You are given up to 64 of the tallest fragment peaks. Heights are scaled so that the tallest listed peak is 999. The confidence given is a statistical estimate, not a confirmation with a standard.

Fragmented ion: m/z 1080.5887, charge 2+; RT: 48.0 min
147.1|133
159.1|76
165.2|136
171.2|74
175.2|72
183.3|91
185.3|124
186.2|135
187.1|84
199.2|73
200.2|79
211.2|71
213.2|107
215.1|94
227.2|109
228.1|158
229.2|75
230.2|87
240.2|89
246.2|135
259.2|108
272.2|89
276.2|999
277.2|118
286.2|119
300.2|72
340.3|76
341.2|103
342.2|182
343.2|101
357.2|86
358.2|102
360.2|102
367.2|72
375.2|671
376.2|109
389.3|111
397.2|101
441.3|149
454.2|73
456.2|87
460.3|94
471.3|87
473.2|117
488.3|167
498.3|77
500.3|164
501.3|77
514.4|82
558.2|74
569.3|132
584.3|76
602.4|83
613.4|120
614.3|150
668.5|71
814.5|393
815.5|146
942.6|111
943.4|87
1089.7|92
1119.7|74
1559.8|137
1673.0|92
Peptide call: FQVILDVQQFKPDEINVK [confident, 99%]
Modified residues: none; Calculated mass: 2159.1627 Da; Mass error: +0.1 ppm; Share of listed intensity explained: 53%; Bonds covered: 13 of 17; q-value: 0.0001; Protein match: Protein lethal(2)essential for life (724488, A0A7M7FYQ7); Observed mass: 2159.163 Da
Fragment assignments: y1+ at 147.1, y2-H2O+ at 228.1, y2+ at 246.2, b2-NH3+ at 259.2, b2+ at 276.2, y3-H2O+ at 342.2, b3-H2O+ at 357.2, b3-NH3+ at 358.2, y3+ at 360.2, b3+ at 375.2, b3+ iso1 at 376.2, y4-NH3+ at 456.2, a4+ at 460.3, b4-NH3+ at 471.3, y4+ at 473.2, b4+ at 488.3, y5+ at 602.4, y7+ at 814.5, b7+ at 815.5, y8+ at 942.6, y9+ at 1089.7, y13+ at 1559.8, y14+ at 1673.0

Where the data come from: Origin (species): Apis mellifera. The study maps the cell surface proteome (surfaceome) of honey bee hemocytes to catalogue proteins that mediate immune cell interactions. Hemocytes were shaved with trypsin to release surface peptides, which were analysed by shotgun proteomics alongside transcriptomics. Conditions of this sample: material: hemocytes; extract: cell-surface tryptic shaving peptides. Peptides were produced with trypsin as the protease. The peptide ions were fragmented by HCD; the mass spectrometer was Orbitrap Exploris 240. Fragment masses are of low resolution, good to about 0.5 m/z.